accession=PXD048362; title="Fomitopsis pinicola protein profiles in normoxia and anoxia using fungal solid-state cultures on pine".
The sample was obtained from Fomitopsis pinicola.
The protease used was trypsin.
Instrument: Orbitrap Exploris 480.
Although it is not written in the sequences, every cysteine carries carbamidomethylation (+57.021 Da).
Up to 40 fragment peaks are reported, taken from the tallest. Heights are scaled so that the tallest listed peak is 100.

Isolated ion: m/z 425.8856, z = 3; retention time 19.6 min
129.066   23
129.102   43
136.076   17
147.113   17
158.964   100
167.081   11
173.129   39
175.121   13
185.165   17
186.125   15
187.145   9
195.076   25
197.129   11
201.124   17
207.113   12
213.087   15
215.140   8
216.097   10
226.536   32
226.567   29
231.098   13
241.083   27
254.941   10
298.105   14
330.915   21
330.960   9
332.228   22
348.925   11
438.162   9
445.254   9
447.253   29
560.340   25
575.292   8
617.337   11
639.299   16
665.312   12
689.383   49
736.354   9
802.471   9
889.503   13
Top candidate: EEGASIEIDGKK
Probability correct: 99%
Molecular formula: C53H90N14O22
Precursor mass error: -0.3 ppm
Protein match: NAD-binding protein (FOMPIDRAFT_1024125, S8E8I2)
Protein positions: 216-227
Precursor neutral mass: 1274.635 Da
Residues whose order the peaks leave open: E1-A4, G10-K11
Assigned peaks: y6 689.383 | y1-H2O 129.102 | y4 447.253 | b2-H2O 241.083 | y5 560.340 | y3 332.228 | y1 147.113 | b3-H2O 298.105 | a2 231.098 | y8 889.503 | internal-GAS 216.097 | y8^2+ 445.254 | y7 802.471